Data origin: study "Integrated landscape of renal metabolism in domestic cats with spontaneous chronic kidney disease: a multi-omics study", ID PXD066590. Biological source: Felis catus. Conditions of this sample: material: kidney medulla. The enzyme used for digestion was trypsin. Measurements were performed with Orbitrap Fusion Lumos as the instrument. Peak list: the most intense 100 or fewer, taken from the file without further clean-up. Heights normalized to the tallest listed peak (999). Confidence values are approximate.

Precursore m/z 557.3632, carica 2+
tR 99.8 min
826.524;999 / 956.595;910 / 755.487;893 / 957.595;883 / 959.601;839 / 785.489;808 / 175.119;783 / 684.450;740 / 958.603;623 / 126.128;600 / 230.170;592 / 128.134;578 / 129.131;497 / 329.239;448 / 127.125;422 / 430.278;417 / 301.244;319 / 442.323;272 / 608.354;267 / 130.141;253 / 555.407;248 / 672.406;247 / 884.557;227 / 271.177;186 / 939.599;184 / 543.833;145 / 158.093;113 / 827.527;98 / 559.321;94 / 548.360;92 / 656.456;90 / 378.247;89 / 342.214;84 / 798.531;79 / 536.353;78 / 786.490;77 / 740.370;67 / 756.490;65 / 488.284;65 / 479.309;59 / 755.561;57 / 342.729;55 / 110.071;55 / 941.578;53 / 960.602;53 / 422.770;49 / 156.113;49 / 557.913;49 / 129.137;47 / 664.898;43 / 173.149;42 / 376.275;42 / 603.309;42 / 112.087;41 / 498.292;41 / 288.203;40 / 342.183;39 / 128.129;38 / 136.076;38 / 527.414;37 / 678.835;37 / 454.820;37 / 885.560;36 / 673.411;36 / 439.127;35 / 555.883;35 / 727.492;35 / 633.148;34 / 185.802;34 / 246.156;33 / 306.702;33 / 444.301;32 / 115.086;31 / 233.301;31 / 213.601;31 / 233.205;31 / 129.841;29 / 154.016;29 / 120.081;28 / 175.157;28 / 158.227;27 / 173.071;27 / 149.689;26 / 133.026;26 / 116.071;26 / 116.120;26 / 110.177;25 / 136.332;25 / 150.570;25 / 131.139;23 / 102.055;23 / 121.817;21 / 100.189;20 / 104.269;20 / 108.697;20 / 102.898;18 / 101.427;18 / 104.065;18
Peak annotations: 175.12 y1, 288.20 y2, 430.28 y4, 559.32 y5, 672.41 y6, 785.49 y7, 329.24 b1, 442.32 b2, 555.41 b3, 684.45 b4, 755.49 b5, 826.52 b6, 939.60 b7, 158.09 y1-NH3, 271.18 y2-NH3, 342.21 y3-NH3, 301.24 a1, 527.41 a3, 656.46 a4, 727.49 a5, 798.53 a6, 548.36 parent-H2O^2, 102.06 immonium E, 112.09 immonium R-NH3, 230.17 tag ion, 126.13 reporter ion, 127.13 reporter ion, 128.13 reporter ion, 128.13 reporter ion, 129.13 reporter ion, 129.14 reporter ion, 130.14 reporter ion, 131.14 reporter ion, 673.41 y6 13C, 756.49 b5 13C, 786.49 y7 13C, 827.53 b6 13C
Sequence: (+229.16)-VLLEAAIR
Est. probability: 99%
Mods: a TMT 6/10/11-plex tag on the N-terminus
Theoretical neutral mass: 1112.7120 Da
Precursor error: -0.2 ppm
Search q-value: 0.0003
Protein: Iron-responsive element-binding protein 1 (ACO1, A0ABI7X6T6)
Protein's organism: Felis catus
Neutral mass: 1112.712 Da
Stretches of unproven order: none